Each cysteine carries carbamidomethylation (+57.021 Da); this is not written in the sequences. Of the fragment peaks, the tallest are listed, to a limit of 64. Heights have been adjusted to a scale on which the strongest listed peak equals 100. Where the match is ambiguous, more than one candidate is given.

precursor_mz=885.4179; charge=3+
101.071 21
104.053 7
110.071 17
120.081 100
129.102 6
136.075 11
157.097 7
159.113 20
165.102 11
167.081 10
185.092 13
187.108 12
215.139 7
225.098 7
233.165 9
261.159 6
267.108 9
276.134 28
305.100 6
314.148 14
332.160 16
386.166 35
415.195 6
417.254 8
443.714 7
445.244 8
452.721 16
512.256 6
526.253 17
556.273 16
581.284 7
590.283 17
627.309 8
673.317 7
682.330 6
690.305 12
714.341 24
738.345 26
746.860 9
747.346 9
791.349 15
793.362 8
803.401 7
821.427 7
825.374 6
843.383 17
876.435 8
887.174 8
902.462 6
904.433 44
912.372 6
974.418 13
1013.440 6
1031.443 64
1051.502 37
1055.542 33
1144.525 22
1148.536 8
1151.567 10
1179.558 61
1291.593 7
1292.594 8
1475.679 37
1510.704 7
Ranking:
#1 FRCPETLFQPSFIGMESAGIHET (almost certain)
Modifications: only the fixed ones
Backbone bonds with an ion: 14 of 22
Fragment assignments: y3 386.166 | y5 556.273 | y6 627.309 | y7 714.341 | y8 843.383 | y9 974.418 | y10 1031.443 | y11 1144.525 | y12 1291.593 | y14 1475.679 | y14^2+ 738.345 | b5 690.305 | b6 791.349 | b7 904.433 | b7^2+ 452.721 | b8 1051.502 | b8^2+ 526.253 | b9 1179.558 | b9^2+ 590.283 | b11^2+ 682.330 | b12 1510.704 | y8-H2O 825.374 | y10-H2O 1013.440 | y15-H2O^2+ 793.362 | b7-H2O^2+ 443.714 | b9-H2O^2+ 581.284 | b11-H2O^2+ 673.317 | b12-H2O^2+ 746.860 | b12-NH3^2+ 747.346 | b13-H2O^2+ 803.401 | a7 876.435 | a9 1151.567 | PS-CO internal 157.097 | PS-H2O internal 167.081 | PS internal 185.092 | TL internal 215.139 | LF-CO internal 233.165 | LF internal 261.159 | HE internal 267.108 | FQ internal 276.134 | PSF-H2O internal 314.148 | PSF internal 332.160 | PSFI internal 445.244 | immonium Q 101.071 | immonium M 104.053 | immonium H 110.071 | immonium F 120.081 | y12 iso1 1292.594

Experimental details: Taxonomy: Homo sapiens. Experimental condition: material: prostate tissue (FFPE radical prostatectomy); extract: whole cell protein extract, SAX fractionated; method: Super-SILAC spike-in reference, Q Exactive. The fragmentation method was HCD.